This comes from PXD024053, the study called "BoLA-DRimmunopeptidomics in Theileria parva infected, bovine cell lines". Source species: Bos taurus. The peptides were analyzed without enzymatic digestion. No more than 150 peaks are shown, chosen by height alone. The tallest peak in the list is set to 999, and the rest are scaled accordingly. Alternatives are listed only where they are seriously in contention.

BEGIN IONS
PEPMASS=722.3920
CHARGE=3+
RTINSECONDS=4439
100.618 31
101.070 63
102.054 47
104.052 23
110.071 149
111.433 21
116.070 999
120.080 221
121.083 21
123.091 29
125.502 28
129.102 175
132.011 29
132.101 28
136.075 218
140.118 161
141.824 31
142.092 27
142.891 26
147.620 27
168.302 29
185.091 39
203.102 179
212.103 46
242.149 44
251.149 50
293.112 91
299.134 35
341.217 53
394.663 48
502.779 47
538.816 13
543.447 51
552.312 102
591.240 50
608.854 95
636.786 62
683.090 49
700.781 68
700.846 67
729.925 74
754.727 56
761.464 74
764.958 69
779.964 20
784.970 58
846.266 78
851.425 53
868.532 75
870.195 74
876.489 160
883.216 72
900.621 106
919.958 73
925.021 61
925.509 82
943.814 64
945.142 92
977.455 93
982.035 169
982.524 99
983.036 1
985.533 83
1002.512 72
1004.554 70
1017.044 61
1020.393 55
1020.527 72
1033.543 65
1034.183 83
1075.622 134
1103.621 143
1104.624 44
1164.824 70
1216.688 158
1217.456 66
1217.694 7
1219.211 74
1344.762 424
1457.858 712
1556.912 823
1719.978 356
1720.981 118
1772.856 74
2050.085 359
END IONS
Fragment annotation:
116.070	y1
1556.912	b13
1457.858	b12
1344.762	b11
2050.085	b18
1719.978	b14
136.075	imm(Y)
203.102	y2
982.035	b17^2
876.489	b7
1216.688	b10
1103.621	b9
1075.622	a9
1720.981	b14 isotope
552.312	b9^2
608.854	b10^2
293.112	int YE
761.464	b6
1004.554	b8
101.070	imm(Q)
925.021	b15^2
1017.044	b18-17^2
341.217	int QVL
591.240	y6-18
102.054	imm(E)
502.779	b8^2
242.149	int LQ
1104.624	b9 isotope
185.091	y2-18
299.134	y4-18
1217.694	b10 isotope
Proposed sequence: KRLTYVDQVLQLVYEGGSP
Conf.: firm, 99%
Next best: none
Modifications: none | Calculated mass: 2164.1528 Da | Precursor error: +0.6 ppm | Protein match: Cation-independent mannose-6-phosphate receptor (IGF2R, P08169) | Protein positions: 1588-1606 | Observed mass: 2164.154 Da | Order not shown by the fragments: K1-V6